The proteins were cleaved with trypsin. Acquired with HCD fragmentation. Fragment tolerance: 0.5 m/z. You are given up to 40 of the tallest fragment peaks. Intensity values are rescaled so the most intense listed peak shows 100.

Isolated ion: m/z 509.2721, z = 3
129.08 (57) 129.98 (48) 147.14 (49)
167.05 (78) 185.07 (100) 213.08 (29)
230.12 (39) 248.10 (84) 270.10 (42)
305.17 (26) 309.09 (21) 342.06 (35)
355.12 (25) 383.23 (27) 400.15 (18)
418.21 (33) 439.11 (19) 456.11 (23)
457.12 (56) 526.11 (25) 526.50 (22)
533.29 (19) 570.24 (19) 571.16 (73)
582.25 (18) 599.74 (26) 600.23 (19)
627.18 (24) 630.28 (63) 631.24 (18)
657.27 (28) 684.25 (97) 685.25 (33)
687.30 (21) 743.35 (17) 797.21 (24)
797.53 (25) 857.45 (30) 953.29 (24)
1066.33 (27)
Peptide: VLDFH[+57.0215]NLPDGITK 75%; [+57.0215]-VLDFHNLPDGITK 10%
These differ only in where the modification sits.
Precursor neutral mass: 1524.794 Da
Peak assignments under the best match: [(147.14, "y1"), (248.10, "y2"), (418.21, "y4"), (533.29, "y5"), (630.28, "y6"), (743.35, "y7"), (857.45, "y8"), (526.11, "y9 2+"), (599.74, "y10 2+"), (657.27, "y11 2+"), (213.08, "b2"), (129.08, "y1-H2O"), (230.12, "y2-H2O"), (383.23, "b6-H2O 2+"), (185.07, "a2"), (400.15, "y4-H2O or y10 3+"), (631.24, "y6 iso1")]